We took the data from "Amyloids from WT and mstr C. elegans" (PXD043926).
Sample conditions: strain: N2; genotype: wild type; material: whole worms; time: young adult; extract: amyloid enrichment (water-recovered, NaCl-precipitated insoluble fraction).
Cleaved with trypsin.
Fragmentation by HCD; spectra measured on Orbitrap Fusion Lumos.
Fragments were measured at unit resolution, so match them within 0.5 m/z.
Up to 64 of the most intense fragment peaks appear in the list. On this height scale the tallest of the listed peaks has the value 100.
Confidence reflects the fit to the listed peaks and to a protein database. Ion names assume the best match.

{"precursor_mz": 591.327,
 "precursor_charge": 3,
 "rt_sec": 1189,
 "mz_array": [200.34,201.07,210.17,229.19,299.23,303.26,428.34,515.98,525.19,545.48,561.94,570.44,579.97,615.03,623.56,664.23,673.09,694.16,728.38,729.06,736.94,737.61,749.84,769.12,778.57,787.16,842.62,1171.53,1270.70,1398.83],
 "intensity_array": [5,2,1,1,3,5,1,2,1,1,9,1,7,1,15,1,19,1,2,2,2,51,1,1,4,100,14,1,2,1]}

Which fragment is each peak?
303.26 (y2 +KR), 515.98 (y8^2), 579.97 (y9^2 +Q), 623.56 (y10^2 +S), 673.09 (y11^2 +V), 737.61 (y12^2 +E), 787.16 (y13^2 +V), 200.34 (b2 +AQ), 299.23 (b3 +V), 428.34 (b4 +E), 728.38 (y12-H2O^2), 561.94 (y14-H2O^3)

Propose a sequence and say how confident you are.
AQVEVSQIRSEIEKR
Estimated probability: 99%

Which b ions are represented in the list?
b2, b3 and b4.

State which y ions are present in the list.
y2, y8, y9, y10, y11, y12 and y13.